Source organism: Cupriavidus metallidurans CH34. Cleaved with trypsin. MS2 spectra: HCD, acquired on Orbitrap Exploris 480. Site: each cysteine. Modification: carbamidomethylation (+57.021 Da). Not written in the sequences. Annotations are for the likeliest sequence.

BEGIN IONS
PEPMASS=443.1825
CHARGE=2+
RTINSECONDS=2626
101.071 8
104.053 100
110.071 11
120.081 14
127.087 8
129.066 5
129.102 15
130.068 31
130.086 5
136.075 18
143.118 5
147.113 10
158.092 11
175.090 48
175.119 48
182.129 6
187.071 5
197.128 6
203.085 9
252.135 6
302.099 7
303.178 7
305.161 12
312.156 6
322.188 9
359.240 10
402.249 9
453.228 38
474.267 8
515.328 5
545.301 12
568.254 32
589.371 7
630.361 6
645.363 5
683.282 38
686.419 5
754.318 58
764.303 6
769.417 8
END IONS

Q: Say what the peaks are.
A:
ion	m/z
imm M	104.053
imm F	120.081
y1-NH3	158.092
a2	175.090
y1	175.119
internal AD	187.071
b2	203.085
internal ADD	302.099
y2-NH3	305.161
y2	322.188
y3	453.228
y4	568.254
y5	683.282
y6	754.318

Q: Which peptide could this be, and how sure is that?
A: MADDMFR 0.99

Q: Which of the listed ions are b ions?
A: b2.

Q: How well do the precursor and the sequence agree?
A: Calculation gives m/z 443.1833, hence an error of -1.8 ppm.

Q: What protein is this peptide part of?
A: N5-carboxyaminoimidazole ribonucleotide mutase (purE, Q1LR35), residues 46 to 52.